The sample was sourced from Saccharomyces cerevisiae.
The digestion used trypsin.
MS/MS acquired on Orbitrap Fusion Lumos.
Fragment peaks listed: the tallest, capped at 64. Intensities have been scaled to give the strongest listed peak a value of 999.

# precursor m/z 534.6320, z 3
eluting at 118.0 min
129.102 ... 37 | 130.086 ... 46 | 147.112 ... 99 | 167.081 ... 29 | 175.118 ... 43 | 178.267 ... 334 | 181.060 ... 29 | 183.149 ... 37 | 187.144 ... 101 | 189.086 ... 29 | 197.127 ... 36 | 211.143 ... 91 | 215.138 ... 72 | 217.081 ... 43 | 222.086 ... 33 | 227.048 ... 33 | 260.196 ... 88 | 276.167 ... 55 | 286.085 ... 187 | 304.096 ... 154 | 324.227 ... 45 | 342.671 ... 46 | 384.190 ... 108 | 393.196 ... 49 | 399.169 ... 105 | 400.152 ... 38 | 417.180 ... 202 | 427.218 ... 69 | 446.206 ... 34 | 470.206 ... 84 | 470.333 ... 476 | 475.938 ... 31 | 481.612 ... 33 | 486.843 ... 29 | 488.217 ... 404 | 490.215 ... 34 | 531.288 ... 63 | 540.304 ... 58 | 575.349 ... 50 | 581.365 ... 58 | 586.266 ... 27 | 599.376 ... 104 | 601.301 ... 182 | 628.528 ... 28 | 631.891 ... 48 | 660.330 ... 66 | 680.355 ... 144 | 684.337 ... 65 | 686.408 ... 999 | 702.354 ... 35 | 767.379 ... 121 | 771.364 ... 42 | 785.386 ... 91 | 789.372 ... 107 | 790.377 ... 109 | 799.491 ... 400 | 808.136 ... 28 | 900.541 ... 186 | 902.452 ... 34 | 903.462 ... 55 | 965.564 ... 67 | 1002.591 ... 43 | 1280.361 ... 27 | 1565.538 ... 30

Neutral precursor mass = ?
The expression (m/z − 1.00728) × 3 evaluates to 1600.874 Da.

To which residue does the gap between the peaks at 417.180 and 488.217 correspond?
The step is 71.037; alanine (A) has residue mass 71.037 and matches it.

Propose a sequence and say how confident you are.
(+42.01)-NM(+15.99)LALTTLSEPLIK
Assignment confidence: 90%

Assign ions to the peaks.
129.102 y1-18 | 130.086 y1-17 | 147.112 y1 | 183.149 PL-28 internal | 187.144 y3^2+ | 189.086 SE-28 internal | 197.127 LT-18 internal | 211.143 PL internal | 215.138 LT internal | 217.081 SE internal | 260.196 y2 | 286.085 b2-18 | 304.096 b2 | 324.227 PLI internal | 399.169 b3-18 | 400.152 b3-17 | 417.180 b3 | 427.218 LSEP internal | 470.206 b4-18 | 470.333 y4 | 488.217 b4 | 581.365 y5-18 | 599.376 y5 | 601.301 b5 | 684.337 b6-18 | 686.408 y6 | 702.354 b6 | 785.386 b7-18 | 799.491 y7 | 900.541 y8

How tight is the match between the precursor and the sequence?
That is an error of -0.3 ppm, since the calculated m/z is 534.6321.

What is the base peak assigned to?
m/z: 686.408 | Ion: y6 | Description: the last 6 residues (SEPLIK), charge 1+